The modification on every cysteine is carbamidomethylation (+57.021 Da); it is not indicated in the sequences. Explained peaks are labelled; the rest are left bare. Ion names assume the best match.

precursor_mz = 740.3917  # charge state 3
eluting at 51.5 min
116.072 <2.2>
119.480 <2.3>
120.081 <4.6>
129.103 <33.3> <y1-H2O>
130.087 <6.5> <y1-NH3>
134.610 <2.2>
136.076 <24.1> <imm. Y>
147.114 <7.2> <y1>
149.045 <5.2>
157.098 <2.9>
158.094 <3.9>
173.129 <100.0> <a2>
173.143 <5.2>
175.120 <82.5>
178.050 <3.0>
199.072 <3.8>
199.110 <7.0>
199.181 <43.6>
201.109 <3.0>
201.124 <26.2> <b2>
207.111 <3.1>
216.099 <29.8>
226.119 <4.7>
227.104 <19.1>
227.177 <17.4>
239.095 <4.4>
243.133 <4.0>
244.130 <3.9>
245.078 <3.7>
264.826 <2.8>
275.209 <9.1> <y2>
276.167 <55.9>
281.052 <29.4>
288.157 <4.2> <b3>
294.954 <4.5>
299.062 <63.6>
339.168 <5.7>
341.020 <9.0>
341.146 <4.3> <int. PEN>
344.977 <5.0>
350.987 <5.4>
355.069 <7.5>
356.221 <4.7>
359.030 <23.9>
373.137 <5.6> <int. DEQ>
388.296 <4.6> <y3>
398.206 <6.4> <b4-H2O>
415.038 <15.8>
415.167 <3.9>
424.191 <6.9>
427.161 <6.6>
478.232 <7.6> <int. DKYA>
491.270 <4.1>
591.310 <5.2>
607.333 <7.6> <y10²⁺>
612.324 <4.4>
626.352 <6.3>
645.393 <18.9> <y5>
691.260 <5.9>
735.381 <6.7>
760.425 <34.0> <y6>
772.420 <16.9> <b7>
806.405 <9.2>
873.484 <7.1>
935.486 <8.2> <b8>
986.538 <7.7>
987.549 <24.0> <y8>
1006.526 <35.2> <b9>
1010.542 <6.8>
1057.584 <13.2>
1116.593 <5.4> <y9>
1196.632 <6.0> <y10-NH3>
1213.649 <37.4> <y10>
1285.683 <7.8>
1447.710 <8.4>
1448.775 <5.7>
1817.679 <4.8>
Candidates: {"SLSQLDKYAPENLDEQIKK": 0.99}
Backbone bonds with an ion: 12 of 18; Protein match: Complex I assembly factor ACAD9, mitochondrial (ACAD9, Q9H845); Organism: Homo sapiens; Residues the ladder does not order: S1-L2, Q4-K7, N12-L13, E15-Q16

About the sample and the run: Derived from Homo sapiens. The peptide ions were fragmented by HCD.